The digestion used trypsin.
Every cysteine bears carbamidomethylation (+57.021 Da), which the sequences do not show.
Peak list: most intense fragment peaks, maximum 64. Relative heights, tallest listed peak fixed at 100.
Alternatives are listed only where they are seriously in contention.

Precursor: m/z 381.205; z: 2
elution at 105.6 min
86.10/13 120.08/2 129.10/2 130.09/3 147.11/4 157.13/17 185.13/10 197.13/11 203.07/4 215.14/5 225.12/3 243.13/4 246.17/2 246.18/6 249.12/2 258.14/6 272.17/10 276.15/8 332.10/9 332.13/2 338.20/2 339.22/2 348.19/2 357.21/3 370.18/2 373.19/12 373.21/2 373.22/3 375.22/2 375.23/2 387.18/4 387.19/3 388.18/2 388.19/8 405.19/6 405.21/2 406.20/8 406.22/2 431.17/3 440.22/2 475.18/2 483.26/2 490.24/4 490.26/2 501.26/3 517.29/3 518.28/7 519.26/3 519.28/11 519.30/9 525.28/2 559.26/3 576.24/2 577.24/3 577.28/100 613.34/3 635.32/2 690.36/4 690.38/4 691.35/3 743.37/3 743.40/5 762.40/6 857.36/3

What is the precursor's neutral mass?
760.395 Da, which is the difference m/z − 1.00728 multiplied by 2.

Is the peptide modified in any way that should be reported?
No, none.

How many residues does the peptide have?
Length: 7 residues.

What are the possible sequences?
ALSDEVK
Match probability: 99%

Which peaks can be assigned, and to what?
- 577.28: y5
- 157.13: a2
- 86.10: Imm-L/I
- 185.13: b2
- 332.10: internal SDE
- 246.18: y2
- 690.36: y6
- 387.18: b4
- 490.24: y4
- 203.07: internal SD
- 147.11: y1
- 357.21: y3-H2O
- 431.17: internal SDEV
- 559.26: y5-H2O
- 375.23: y3